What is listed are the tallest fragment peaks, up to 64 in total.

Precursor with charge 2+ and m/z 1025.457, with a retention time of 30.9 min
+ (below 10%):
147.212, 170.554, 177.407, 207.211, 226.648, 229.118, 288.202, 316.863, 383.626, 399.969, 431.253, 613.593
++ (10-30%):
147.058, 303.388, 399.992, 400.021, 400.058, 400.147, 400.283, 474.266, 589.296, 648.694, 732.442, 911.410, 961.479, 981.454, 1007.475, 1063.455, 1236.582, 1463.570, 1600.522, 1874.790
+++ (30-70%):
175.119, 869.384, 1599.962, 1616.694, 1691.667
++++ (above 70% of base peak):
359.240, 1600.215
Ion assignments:
  175.119 y1
  229.118 b2
  288.202 y2
  359.240 y3
  474.266 y4
  589.296 y5
  911.410 y16(2+)
  1616.694 y14-NH3
  1691.667 b15
Rank 1: LDSTPANETEC[+57.0215]SRDDALR [probable, 90%]
Molecular formula: C80H132N26O35S; Matched intensity: 38%; Observed mass: 2048.899 Da; Order not shown by the fragments: L1-D2, S3-R13

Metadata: The sample material stems from Schistosoma mansoni. Sample conditions: material: esophageal fragment of adult worm; time: adult, 45 days after mouse infection. The enzyme used for digestion was trypsin. Acquisition instrument: Q Exactive HF.